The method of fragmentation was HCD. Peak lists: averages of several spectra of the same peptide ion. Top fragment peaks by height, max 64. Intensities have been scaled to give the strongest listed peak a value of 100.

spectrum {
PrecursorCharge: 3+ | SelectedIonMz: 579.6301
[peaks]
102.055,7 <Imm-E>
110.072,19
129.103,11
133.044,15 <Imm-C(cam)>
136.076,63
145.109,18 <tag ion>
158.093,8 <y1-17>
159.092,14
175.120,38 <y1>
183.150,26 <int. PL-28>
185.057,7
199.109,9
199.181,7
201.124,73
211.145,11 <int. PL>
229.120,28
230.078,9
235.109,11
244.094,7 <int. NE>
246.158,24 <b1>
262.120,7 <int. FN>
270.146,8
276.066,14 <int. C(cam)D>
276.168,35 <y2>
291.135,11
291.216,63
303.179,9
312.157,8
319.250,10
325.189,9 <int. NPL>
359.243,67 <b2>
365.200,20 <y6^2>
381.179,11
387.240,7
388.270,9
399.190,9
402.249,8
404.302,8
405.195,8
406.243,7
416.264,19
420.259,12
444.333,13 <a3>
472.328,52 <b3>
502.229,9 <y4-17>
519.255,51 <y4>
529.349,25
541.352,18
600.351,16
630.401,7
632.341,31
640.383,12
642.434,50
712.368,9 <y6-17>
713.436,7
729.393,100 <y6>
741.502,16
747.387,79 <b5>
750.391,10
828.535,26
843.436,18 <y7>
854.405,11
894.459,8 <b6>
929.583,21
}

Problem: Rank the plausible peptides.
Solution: (itraq4)-TIIC(cam)DFNPLNETR
How sure: 0.99
Could also be: none

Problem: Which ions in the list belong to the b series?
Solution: b1, b2, b3, b5 and b6.